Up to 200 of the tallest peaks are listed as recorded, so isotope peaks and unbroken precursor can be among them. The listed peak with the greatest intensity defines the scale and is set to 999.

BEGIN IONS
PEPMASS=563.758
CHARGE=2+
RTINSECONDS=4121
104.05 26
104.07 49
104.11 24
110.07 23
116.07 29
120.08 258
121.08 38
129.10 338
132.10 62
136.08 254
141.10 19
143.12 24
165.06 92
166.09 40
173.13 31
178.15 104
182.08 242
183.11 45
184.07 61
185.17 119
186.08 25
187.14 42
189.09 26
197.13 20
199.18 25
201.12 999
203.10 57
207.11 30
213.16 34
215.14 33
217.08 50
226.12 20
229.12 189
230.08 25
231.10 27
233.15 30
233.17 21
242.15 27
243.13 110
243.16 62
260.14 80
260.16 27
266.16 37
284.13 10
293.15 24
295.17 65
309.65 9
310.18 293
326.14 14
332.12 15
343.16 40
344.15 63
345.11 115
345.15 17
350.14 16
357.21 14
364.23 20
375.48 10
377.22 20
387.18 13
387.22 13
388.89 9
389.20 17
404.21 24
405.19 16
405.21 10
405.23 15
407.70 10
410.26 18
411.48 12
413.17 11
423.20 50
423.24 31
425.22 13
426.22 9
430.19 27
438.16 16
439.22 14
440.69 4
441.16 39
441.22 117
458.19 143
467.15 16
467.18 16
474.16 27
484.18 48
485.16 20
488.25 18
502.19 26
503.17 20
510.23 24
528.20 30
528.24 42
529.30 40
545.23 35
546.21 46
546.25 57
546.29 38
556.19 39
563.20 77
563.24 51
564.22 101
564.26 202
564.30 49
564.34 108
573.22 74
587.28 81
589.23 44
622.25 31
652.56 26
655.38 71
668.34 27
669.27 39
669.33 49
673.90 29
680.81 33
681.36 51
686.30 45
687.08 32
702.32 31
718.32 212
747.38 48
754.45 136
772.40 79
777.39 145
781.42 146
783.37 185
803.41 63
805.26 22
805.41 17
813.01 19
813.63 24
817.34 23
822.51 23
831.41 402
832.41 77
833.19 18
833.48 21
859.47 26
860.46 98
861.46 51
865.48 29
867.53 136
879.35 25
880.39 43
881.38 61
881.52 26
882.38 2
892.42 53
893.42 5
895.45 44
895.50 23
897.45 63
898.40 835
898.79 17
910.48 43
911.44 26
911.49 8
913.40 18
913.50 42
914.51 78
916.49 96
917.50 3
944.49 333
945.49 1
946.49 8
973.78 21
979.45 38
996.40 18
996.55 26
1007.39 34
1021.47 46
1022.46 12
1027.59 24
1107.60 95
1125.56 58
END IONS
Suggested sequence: DLDNDLMKY (prob. 99%)
Modifications: none | Elemental formula: C48H75N11O18S | Monoisotopic mass: 1125.5012 Da | Intensity explained: 35% | Bond coverage: 7 of 8
Ions assigned:
m/z 104.05: immonium M
m/z 136.08: immonium Y
m/z 182.08: y1
m/z 201.12: a2
m/z 229.12: b2
m/z 293.15: y2-NH3
m/z 310.18: y2
m/z 326.14: b3-H2O
m/z 343.16: internal LDN
m/z 344.15: b3
m/z 345.11: internal DND
m/z 430.19: a4
m/z 441.16: b4-NH3
m/z 441.22: y3
m/z 458.19: b4
m/z 556.19: b5-NH3
m/z 573.22: b5
m/z 669.27: b6-NH3
m/z 669.33: y5
m/z 686.30: b6
m/z 783.37: y6
m/z 817.34: b7
m/z 880.39: y7-H2O
m/z 881.38: y7-NH3
m/z 882.38: y7-NH3 M+1
m/z 898.40: y7

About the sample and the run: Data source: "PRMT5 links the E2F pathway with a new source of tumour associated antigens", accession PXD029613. The sample comes from Homo sapiens. Experimental condition: strain: HCT116; material: colon cancer cells. Enzyme field: none; sample not digested. Instrument of acquisition: Orbitrap Fusion Lumos.